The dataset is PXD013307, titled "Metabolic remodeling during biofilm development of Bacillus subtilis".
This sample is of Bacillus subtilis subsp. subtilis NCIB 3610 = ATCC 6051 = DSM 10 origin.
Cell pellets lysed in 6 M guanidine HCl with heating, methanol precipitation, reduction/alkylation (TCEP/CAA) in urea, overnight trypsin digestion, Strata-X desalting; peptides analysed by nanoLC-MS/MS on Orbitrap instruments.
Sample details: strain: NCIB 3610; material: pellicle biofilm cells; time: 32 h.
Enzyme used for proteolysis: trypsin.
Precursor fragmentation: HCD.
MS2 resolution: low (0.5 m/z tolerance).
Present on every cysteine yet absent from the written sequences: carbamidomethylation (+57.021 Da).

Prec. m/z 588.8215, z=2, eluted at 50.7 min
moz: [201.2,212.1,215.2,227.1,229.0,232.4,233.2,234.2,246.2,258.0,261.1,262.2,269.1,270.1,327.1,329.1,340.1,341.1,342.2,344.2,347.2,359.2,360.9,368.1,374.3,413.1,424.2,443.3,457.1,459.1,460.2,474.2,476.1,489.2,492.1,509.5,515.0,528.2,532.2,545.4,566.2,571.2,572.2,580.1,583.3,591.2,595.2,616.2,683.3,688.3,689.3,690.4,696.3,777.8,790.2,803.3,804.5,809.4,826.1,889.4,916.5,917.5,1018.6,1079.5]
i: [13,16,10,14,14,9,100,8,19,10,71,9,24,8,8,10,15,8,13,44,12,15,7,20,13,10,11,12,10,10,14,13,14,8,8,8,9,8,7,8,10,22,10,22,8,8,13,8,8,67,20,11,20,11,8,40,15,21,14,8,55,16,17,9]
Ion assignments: 233.2: a2, 261.1: b2, 688.3: y6, 916.5: y8, 803.3: y7, 689.3: y6 iso1, 917.5: y8 iso1, 460.2: y4, 374.3: b3, 347.2: y3, 329.1: y3-H2O, 258.0: y2-H2O, 489.2: b4, 591.2: y5
First choice: FLIDPMLAEK (99%)
Theoretical neutral mass: 1175.6260 Da
Precursor error: +2.1 ppm
Matched intensity: 41%
Bond coverage: 6 of 9
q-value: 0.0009
Protein match: UPF0173 protein YddR (yddR, P96655)
Organism: Bacillus subtilis
Residues the ladder does not order: F1-L2, A8-K10